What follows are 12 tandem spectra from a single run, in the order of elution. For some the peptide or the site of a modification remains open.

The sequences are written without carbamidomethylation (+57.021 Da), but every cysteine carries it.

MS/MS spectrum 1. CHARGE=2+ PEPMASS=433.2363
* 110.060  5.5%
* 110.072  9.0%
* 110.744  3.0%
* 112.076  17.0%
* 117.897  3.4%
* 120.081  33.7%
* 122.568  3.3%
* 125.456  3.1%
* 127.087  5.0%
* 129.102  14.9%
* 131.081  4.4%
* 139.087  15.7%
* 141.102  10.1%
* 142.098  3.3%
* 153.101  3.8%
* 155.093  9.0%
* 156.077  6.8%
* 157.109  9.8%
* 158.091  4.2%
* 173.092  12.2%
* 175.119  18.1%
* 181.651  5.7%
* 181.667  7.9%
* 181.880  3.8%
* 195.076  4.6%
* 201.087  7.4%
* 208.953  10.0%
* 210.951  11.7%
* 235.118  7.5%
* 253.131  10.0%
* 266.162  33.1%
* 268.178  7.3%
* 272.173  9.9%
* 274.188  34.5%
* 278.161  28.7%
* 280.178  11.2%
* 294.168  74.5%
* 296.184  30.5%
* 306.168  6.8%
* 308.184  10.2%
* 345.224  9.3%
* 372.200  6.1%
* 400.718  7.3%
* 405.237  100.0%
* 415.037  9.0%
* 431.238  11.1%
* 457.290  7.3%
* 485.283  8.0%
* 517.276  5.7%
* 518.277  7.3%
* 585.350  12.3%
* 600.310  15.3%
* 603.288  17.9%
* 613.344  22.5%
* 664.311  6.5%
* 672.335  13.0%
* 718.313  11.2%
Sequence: RQSLQPH
Assignment confidence: 50%
Also possible: another sequence or form, probability 50%
Neutral mass: 864.458 Da
Identified fragments:
m/z 110.072: imm(H)
m/z 156.077: y1
m/z 235.118: y2-H2O
m/z 253.131: y2
m/z 372.200: b3
m/z 457.290: a4
m/z 485.283: b4
m/z 585.350: a5
m/z 613.344: b5

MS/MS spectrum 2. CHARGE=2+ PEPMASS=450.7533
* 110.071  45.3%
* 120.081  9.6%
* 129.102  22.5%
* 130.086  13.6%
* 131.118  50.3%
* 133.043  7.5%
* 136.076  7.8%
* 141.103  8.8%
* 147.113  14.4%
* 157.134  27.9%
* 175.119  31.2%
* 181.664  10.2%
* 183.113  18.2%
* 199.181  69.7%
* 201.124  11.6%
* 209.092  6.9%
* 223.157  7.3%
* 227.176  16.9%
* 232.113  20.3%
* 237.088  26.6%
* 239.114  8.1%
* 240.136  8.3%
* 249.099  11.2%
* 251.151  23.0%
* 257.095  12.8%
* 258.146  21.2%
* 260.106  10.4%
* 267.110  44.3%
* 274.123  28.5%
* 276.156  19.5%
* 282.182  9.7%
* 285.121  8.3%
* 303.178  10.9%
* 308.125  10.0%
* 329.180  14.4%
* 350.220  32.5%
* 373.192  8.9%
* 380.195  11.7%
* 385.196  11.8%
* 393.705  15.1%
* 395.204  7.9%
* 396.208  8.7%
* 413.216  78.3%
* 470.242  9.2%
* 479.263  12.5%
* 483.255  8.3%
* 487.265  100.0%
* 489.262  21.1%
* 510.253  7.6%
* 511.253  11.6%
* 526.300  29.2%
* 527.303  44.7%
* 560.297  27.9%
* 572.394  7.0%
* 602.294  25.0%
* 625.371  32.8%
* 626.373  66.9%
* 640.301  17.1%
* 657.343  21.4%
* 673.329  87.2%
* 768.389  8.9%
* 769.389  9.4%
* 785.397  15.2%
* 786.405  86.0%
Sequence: LLADGPASR via the M+1 peak
Assignment confidence: 99%
Cleavages seen: 5 of 8
Neutral mass: 899.492 Da (M+1 peak)
Identified fragments:
m/z 175.119: y1
m/z 199.181: a2
m/z 227.176: b2
m/z 385.196: y8-NH3(2+)
m/z 393.705: y8(2+)
m/z 413.216: y4-NH3
m/z 470.242: y5-NH3
m/z 487.265: y5
m/z 602.294: y6
m/z 673.329: y7
m/z 768.389: y8-H2O
m/z 769.389: y8-NH3
m/z 786.405: y8

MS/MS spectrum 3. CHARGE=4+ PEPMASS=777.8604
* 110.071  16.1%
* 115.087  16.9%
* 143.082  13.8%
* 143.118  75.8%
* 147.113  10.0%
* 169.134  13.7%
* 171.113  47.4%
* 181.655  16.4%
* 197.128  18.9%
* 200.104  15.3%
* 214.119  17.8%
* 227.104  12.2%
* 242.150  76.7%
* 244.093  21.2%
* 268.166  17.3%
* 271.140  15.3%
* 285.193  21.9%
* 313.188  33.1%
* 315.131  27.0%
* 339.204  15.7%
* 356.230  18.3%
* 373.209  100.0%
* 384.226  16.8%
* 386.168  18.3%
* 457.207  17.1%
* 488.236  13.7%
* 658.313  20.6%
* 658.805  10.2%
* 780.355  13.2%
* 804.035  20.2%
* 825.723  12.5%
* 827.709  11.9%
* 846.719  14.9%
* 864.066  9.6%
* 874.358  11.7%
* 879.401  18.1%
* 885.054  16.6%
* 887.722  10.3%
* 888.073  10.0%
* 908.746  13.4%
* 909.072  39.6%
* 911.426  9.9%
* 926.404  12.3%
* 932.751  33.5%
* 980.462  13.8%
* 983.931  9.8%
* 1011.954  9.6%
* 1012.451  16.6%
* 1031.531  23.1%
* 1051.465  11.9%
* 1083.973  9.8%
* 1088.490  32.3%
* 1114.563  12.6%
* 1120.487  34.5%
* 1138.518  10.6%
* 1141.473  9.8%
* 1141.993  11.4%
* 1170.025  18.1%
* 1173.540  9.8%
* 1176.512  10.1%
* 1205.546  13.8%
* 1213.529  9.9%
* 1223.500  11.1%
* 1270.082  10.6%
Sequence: GLAAAADGAAVGCGHAGDGNVHM[Oxidation]AIACKDPEK via the M+1 peak
Assignment confidence: 98%
Cleavages seen: 17 of 31
Neutral mass: 3107.412 Da (M+1 peak)
Identified fragments:
m/z 110.071: imm(H)
m/z 115.087: internal-AA-CO
m/z 143.082: internal-AA
m/z 143.118: a2
m/z 147.113: y1
m/z 171.113: b2
m/z 200.104: internal-GAA
m/z 214.119: internal-NV
m/z 227.104: internal-PE
m/z 242.150: b3
m/z 244.093: internal-ADG
m/z 271.140: internal-GNV
m/z 285.193: a4
m/z 313.188: b4
m/z 315.131: internal-AADG
m/z 356.230: a5
m/z 373.209: y3
m/z 384.226: b5
m/z 386.168: internal-DGNV
m/z 488.236: y4
m/z 658.313: y11(2+)
m/z 780.355: y22(3+)
m/z 804.035: y23(3+)
m/z 827.709: y24(3+)
m/z 846.719: y25(3+)
m/z 879.401: y16(2+)
m/z 885.054: y26(3+)
m/z 908.746: y27(3+)
m/z 1011.954: y19(2+)
m/z 1012.451: y19(2+) iso1
m/z 1031.531: y9
m/z 1088.490: y21-CH4SO(2+)
m/z 1114.563: y10-CH4SO
m/z 1120.487: y21(2+)
m/z 1170.025: y22(2+)
m/z 1173.540: y23-CH4SO(2+)
m/z 1205.546: y23(2+)

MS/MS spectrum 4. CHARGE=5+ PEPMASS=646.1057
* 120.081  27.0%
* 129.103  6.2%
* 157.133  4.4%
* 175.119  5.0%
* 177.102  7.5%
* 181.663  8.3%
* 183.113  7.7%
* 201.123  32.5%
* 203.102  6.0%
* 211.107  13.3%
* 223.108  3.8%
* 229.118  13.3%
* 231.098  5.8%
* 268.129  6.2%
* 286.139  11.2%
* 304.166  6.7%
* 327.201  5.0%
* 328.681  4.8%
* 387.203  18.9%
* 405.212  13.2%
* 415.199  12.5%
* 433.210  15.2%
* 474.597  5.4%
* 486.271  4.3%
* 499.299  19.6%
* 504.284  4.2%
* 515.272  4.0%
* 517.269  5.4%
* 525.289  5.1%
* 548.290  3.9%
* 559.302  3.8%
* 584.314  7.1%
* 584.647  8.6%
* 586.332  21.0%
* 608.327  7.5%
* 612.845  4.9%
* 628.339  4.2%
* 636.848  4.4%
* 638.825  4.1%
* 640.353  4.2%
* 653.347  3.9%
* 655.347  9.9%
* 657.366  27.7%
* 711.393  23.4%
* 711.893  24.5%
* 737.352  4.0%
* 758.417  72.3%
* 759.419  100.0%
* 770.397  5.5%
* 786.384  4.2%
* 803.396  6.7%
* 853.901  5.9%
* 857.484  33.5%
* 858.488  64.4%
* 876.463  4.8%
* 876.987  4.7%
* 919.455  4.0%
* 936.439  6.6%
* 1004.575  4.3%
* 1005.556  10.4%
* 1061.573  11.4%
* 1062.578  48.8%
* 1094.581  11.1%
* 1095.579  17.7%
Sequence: HTIGQAEQAAM[Oxidation]SAQAFHQGESSAAFQAAHAR via the M+1 peak
Assignment confidence: 40%
Also possible: another sequence or form, probability 60%
Neutral mass: 3225.492 Da (M+1 peak)
Identified fragments:
m/z 120.081: imm(F)
m/z 175.119: y1
m/z 433.210: b8(2+)
m/z 515.272: y10(2+)
m/z 525.289: y5
m/z 608.327: b6
m/z 653.347: y6
m/z 737.352: b7
m/z 936.439: b9

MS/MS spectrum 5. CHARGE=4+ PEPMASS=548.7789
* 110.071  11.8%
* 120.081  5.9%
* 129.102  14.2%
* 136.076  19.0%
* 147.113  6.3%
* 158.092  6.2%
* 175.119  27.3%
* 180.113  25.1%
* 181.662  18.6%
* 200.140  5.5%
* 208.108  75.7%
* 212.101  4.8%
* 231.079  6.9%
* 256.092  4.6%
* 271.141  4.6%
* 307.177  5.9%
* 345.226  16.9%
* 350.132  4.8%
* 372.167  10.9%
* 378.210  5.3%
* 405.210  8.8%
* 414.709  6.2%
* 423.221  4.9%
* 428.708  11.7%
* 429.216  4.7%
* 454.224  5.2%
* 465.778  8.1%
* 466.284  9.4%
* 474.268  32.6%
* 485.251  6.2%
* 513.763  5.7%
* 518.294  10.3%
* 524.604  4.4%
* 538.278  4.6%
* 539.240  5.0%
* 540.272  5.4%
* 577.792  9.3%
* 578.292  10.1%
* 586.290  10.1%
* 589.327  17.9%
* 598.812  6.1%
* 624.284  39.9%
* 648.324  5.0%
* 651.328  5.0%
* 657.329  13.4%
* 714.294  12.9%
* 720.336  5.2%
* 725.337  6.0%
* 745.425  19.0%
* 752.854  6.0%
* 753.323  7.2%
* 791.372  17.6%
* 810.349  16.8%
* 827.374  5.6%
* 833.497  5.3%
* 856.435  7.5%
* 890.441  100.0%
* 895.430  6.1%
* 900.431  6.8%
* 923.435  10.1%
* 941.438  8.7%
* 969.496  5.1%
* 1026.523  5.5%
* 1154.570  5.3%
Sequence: HPQHENLLGQYEGVALTER via the M+1 peak
Assignment confidence: 99%
Cleavages seen: 10 of 18
Neutral mass: 2191.086 Da (M+1 peak)
Identified fragments:
m/z 110.071: imm(H)
m/z 136.076: imm(Y)
m/z 158.092: y1-NH3
m/z 175.119: y1
m/z 372.167: b6(2+)
m/z 405.210: y3
m/z 428.708: b7(2+)
m/z 485.251: b8(2+)
m/z 513.763: b9(2+)
m/z 518.294: y4
m/z 577.792: b10(2+)
m/z 578.292: b10(2+) iso1
m/z 589.327: y5
m/z 745.425: y7
m/z 969.496: b8
m/z 1026.523: b9
m/z 1154.570: b10

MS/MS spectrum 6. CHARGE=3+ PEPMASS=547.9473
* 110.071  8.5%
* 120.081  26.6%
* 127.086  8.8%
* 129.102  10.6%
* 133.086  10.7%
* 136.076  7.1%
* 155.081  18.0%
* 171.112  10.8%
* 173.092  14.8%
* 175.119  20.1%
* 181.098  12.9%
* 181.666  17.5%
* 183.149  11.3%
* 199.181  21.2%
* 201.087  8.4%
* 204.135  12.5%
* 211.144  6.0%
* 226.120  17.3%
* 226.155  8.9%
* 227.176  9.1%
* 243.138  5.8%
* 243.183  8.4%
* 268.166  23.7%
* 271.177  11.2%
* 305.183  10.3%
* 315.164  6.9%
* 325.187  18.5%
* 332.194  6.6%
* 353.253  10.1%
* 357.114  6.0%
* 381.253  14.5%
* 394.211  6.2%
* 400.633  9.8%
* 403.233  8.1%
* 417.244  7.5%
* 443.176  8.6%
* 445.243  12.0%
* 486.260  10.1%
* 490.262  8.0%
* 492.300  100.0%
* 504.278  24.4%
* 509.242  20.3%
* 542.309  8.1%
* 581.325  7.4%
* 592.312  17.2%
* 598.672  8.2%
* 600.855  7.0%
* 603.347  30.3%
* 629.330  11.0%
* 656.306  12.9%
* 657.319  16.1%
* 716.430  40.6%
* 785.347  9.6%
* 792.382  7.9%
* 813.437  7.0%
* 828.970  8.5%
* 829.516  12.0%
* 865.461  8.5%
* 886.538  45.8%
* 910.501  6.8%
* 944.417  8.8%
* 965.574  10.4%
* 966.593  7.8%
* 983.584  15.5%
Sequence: LIEATAVSAEFGM[Oxidation]TGK via the M+1 peak
Assignment confidence: 85%
Also possible: another sequence or form, probability 15%
Cleavages seen: 6 of 15
Neutral mass: 1640.820 Da (M+1 peak)
Identified fragments:
m/z 120.081: imm(F)
m/z 129.102: y1-H2O
m/z 199.181: a2
m/z 204.135: y2
m/z 227.176: b2
m/z 305.183: y3
m/z 445.243: y5-CH4SO
m/z 509.242: y5
m/z 581.325: b6-H2O
m/z 592.312: y6-CH4SO
m/z 656.306: y6
m/z 785.347: y7

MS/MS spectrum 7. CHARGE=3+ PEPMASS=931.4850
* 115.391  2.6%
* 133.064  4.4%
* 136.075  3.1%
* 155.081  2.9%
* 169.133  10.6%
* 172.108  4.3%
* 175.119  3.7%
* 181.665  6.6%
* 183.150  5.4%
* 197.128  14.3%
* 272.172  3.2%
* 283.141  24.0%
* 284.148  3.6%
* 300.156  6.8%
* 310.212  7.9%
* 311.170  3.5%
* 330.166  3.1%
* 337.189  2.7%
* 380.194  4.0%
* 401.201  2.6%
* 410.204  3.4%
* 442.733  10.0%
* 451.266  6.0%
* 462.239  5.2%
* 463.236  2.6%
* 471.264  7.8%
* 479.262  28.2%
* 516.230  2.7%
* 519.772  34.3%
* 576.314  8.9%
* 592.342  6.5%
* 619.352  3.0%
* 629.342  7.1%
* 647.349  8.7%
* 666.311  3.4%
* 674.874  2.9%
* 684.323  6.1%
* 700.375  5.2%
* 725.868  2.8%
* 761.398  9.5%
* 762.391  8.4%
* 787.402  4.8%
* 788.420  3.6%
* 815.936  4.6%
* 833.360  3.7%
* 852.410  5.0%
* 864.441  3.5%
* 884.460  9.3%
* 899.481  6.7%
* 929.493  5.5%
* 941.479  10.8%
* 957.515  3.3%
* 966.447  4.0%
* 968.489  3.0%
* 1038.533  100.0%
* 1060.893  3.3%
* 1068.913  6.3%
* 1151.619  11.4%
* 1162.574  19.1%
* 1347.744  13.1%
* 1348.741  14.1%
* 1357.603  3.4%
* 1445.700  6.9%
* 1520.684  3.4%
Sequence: DALTDPAPAGGPVPGQPVLPGPSASAPAGAR via the M+1 peak
Assignment confidence: 80%
Also possible: DALTDPAPAGGPVPGQ[Deamidated]PVLPGPSASAPAGAR, probability 15%
The extra dalton could be deamidation or an isotope peak.
Neutral mass: 2791.433 Da (M+1 peak)
Identified fragments (best match):
m/z 155.081: internal-GP
m/z 169.133: internal-PV-CO
m/z 175.119: y1
m/z 197.128: internal-PV
m/z 283.141: internal-PGQ
m/z 300.156: b3
m/z 310.212: internal-PVL
m/z 311.170: internal-GGPV
m/z 330.166: internal-LTD
m/z 337.189: internal-PAPA
m/z 380.194: internal-PGQP
m/z 401.201: b4
m/z 410.204: internal-PGPSA
m/z 442.733: y10(2+)
m/z 462.239: y11-H2O(2+)
m/z 471.264: y5
m/z 479.262: internal-PVPGQ
m/z 516.230: b5
m/z 519.772: y12(2+)
m/z 576.314: y13(2+)
m/z 592.342: internal-PGQPVL
m/z 629.342: y7
m/z 666.311: b7-H2O
m/z 684.323: b7
m/z 700.375: y8
m/z 787.402: y9
m/z 852.410: b9
m/z 884.460: y10
m/z 941.479: y11
m/z 966.447: b11
m/z 1038.533: y12
m/z 1151.619: y13
m/z 1162.574: b13
m/z 1347.744: y15
m/z 1348.741: y15 iso1

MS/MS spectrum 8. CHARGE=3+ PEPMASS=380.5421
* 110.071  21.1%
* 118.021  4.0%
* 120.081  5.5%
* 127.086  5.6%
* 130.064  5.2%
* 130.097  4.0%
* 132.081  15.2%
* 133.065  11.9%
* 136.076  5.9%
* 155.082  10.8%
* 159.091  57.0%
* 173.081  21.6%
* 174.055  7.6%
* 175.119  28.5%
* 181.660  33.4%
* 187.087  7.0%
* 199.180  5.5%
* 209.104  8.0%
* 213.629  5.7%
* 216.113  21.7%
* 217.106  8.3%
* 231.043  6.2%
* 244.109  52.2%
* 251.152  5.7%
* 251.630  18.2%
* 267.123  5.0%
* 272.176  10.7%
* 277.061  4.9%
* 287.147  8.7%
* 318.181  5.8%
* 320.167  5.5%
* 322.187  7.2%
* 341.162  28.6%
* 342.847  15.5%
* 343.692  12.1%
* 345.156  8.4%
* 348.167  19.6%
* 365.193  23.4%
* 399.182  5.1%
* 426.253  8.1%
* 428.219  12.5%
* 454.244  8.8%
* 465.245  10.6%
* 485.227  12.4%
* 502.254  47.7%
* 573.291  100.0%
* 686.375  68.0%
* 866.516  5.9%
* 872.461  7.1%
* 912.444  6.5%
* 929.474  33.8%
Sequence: LPGWIAHW[Trp->Kynurenin]R
Assignment confidence: 90%
Error: +0.8 ppm
Cleavages seen: 8 of 8
Neutral mass: 1138.604 Da
Identified fragments:
m/z 110.071: imm(H)
m/z 127.086: internal-PG-CO
m/z 155.082: internal-PG
m/z 159.091: imm(W)
m/z 175.119: y1
m/z 209.104: internal-AH
m/z 216.113: internal-GW-CO
m/z 244.109: internal-GW
m/z 251.630: y3(2+)
m/z 287.147: y4(2+)
m/z 322.187: internal-IAH
m/z 341.162: internal-PGW
m/z 342.847: y8(3+)
m/z 343.692: y5(2+)
m/z 348.167: y2-NH3
m/z 365.193: y2
m/z 399.182: internal-AHW[Trp->Kynurenin]
m/z 426.253: a4
m/z 428.219: y6-NH3(2+)
m/z 454.244: b4
m/z 465.245: y7(2+)
m/z 485.227: y3-NH3
m/z 502.254: y3
m/z 573.291: y4
m/z 686.375: y5
m/z 872.461: y6
m/z 912.444: y7-NH3
m/z 929.474: y7

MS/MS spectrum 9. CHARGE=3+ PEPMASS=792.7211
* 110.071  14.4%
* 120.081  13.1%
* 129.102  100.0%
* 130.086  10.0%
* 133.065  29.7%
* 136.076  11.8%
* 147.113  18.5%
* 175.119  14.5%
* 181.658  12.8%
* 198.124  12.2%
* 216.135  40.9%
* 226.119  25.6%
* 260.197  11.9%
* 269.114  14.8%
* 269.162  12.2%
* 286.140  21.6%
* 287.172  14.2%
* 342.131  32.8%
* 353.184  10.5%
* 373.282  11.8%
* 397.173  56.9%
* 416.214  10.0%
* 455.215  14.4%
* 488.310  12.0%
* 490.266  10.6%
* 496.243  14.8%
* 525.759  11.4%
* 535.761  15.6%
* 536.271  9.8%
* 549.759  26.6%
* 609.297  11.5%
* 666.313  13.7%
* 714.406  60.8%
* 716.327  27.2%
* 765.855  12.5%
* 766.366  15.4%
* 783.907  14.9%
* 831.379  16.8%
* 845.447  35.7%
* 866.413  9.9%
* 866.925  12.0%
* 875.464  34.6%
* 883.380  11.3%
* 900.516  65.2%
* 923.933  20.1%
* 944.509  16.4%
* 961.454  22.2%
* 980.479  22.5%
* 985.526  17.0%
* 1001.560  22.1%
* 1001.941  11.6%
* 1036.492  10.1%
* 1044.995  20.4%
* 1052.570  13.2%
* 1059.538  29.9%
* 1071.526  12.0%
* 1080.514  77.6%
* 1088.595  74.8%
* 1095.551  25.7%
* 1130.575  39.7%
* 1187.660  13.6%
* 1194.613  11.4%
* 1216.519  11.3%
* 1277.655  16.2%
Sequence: SKAEIDTTDHFADVMPEDLIK via the M+1 peak
Assignment confidence: 99%
Cleavages seen: 16 of 20
Neutral mass: 2375.141 Da (M+1 peak)
Identified fragments:
m/z 110.071: imm(H)
m/z 120.081: imm(F)
m/z 129.102: y1-H2O
m/z 130.086: y1-NH3
m/z 147.113: y1
m/z 198.124: b2-H2O
m/z 216.135: b2
m/z 260.197: y2
m/z 269.162: b3-H2O
m/z 286.140: internal-ADV
m/z 287.172: b3
m/z 342.131: internal-PED
m/z 373.282: y3
m/z 416.214: b4
m/z 455.215: internal-PEDL
m/z 488.310: y4
m/z 549.759: b10(2+)
m/z 714.406: y6
m/z 716.327: b13(2+)
m/z 765.855: b14(2+)
m/z 831.379: b15(2+)
m/z 845.447: y7
m/z 866.413: y15(2+)
m/z 923.933: y16(2+)
m/z 944.509: y8
m/z 961.454: b9
m/z 980.479: y17(2+)
m/z 1001.941: b18(2+)
m/z 1036.492: y18-NH3(2+)
m/z 1044.995: y18(2+)
m/z 1059.538: y9
m/z 1080.514: y19(2+)
m/z 1130.575: y10
m/z 1277.655: y11

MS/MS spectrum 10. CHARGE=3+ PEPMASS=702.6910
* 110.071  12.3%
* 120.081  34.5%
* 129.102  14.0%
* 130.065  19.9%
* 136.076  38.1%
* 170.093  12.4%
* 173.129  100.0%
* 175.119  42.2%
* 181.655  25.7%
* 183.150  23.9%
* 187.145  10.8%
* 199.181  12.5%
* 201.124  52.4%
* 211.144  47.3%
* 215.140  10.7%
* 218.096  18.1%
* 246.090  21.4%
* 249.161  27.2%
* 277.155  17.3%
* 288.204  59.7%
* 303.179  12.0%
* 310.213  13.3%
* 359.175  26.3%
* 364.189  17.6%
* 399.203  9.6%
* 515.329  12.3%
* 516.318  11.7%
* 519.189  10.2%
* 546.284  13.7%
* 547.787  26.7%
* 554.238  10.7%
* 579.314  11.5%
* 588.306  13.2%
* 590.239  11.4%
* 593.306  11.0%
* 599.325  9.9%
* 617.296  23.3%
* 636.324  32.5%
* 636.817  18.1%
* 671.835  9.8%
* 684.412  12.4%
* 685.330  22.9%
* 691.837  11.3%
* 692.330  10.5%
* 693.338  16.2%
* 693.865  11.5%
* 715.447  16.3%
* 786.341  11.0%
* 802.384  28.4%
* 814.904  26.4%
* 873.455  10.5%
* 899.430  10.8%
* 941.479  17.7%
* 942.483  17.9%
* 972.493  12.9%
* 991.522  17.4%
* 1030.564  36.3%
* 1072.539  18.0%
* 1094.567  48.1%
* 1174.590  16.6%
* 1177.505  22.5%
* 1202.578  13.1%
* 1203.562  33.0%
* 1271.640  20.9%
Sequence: TVYILDEPTTGLHFDDIR via the M+1 peak
Assignment confidence: 99%
Cleavages seen: 9 of 17
Neutral mass: 2105.051 Da (M+1 peak)
Identified fragments:
m/z 110.071: imm(H)
m/z 120.081: imm(F)
m/z 136.076: imm(Y)
m/z 173.129: a2
m/z 175.119: y1
m/z 201.124: b2
m/z 288.204: y2
m/z 364.189: b3
m/z 636.324: y11(2+)
m/z 691.837: y12-H2O(2+)
m/z 692.330: y12-NH3(2+)
m/z 802.384: y6
m/z 814.904: y14(2+)
m/z 972.493: y8
m/z 1174.590: y10
m/z 1271.640: y11

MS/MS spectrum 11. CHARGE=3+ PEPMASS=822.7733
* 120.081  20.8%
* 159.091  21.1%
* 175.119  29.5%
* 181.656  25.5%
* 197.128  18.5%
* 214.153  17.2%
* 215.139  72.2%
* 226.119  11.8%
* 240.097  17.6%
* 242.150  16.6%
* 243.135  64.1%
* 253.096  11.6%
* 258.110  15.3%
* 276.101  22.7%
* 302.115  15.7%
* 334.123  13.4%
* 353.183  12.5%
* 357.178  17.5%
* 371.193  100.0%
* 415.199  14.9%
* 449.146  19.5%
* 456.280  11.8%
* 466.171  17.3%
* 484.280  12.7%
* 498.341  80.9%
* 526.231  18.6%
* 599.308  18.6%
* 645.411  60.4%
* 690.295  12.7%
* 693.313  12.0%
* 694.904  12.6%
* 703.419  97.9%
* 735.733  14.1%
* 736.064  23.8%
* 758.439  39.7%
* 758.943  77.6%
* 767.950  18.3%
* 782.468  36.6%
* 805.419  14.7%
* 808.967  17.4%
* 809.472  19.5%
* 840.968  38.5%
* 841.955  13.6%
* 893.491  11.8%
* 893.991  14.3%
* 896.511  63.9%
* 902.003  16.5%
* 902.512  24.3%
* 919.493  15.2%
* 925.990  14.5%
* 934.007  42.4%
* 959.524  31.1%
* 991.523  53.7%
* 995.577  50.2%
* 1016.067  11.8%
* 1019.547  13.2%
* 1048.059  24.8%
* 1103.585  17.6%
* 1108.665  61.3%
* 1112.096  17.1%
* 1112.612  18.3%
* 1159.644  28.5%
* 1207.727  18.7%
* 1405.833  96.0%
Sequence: LEQLDWM[Oxidation]QPTVLVNHFPLLR via the M+1 peak
Assignment confidence: 98%
Cleavages seen: 14 of 19
Neutral mass: 2465.298 Da (M+1 peak)
Identified fragments:
m/z 120.081: imm(F)
m/z 159.091: imm(W)
m/z 175.119: y1
m/z 214.153: internal-QL-CO
m/z 215.139: a2
m/z 226.119: internal-QP
m/z 240.097: internal-EQ-H2O
m/z 242.150: internal-QL
m/z 243.135: b2
m/z 258.110: internal-EQ
m/z 276.101: internal-M[Oxidation]Q
m/z 302.115: internal-DW
m/z 334.123: internal-WM[Oxidation]
m/z 353.183: b3-H2O
m/z 357.178: internal-QLD
m/z 371.193: b3
m/z 415.199: internal-LDW
m/z 449.146: internal-DWM[Oxidation]
m/z 456.280: a4
m/z 484.280: b4
m/z 498.341: y4
m/z 599.308: b5
m/z 645.411: y5
m/z 694.904: y12-NH3(2+)
m/z 703.419: y12(2+)
m/z 758.439: y13-H2O(2+)
m/z 758.943: y13-NH3(2+)
m/z 782.468: y6
m/z 808.967: y14-CH4SO(2+)
m/z 809.472: y14-CH4SO(2+) iso1
m/z 840.968: y14(2+)
m/z 896.511: y7
m/z 902.003: y15-CH4SO(2+)
m/z 902.512: y15-CH4SO(2+) iso1
m/z 934.007: y15(2+)
m/z 959.524: y16-CH4SO(2+)
m/z 991.523: y16(2+)
m/z 995.577: y8
m/z 1016.067: y17-CH4SO(2+)
m/z 1048.059: y17(2+)
m/z 1103.585: y18-NH3(2+)
m/z 1108.665: y9
m/z 1112.096: y18(2+)
m/z 1207.727: y10
m/z 1405.833: y12

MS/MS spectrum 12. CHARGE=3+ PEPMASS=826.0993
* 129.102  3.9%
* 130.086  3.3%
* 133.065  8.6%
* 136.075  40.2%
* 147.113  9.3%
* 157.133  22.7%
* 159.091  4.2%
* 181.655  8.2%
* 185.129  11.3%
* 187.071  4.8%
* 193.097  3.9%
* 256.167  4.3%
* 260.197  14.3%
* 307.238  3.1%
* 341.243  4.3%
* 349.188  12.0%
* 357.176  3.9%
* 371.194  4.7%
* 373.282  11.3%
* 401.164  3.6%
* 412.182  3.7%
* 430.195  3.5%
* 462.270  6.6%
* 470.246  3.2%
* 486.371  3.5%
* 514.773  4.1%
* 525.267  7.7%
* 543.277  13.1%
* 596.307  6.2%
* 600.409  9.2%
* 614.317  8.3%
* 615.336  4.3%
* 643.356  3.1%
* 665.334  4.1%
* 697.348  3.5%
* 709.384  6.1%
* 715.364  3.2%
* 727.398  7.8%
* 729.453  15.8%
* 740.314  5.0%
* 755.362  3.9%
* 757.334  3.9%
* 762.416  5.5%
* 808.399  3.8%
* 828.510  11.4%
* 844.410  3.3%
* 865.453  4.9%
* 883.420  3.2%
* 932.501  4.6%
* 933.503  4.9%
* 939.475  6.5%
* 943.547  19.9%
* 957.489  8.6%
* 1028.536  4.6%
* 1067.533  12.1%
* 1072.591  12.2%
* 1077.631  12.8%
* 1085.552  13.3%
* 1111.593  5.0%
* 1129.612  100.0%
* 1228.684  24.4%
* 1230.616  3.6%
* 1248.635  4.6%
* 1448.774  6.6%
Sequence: AIADATALTEAGYVGEDVENILLK
Assignment confidence: 99%
Error: +0.7 ppm
Cleavages seen: 20 of 23
Neutral mass: 2475.276 Da
Peptide ends: one end was not made by the enzyme
Identified fragments:
m/z 129.102: y1-H2O
m/z 130.086: y1-NH3
m/z 136.075: imm(Y)
m/z 147.113: y1
m/z 157.133: a2
m/z 185.129: b2
m/z 187.071: internal-AD
m/z 256.167: b3
m/z 260.197: y2
m/z 357.176: internal-ENI
m/z 371.194: b4
m/z 373.282: y3
m/z 486.371: y4
m/z 525.267: b6-H2O
m/z 543.277: b6
m/z 596.307: b7-H2O
m/z 600.409: y5
m/z 614.317: b7
m/z 709.384: b8-H2O
m/z 727.398: b8
m/z 729.453: y6
m/z 828.510: y7
m/z 939.475: b10-H2O
m/z 943.547: y8
m/z 957.489: b10
m/z 1028.536: b11
m/z 1067.533: b12-H2O
m/z 1072.591: y9
m/z 1085.552: b12
m/z 1111.593: y10-H2O
m/z 1129.612: y10
m/z 1228.684: y11
m/z 1230.616: b13-H2O
m/z 1448.774: y13

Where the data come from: In terms of species, the sample is from Mycobacterium tuberculosis H37Rv. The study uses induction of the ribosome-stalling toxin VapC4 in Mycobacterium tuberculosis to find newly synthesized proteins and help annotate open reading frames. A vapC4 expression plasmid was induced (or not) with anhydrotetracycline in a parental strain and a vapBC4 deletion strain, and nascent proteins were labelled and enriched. Protease: trypsin. Spectrometer: Orbitrap Eclipse.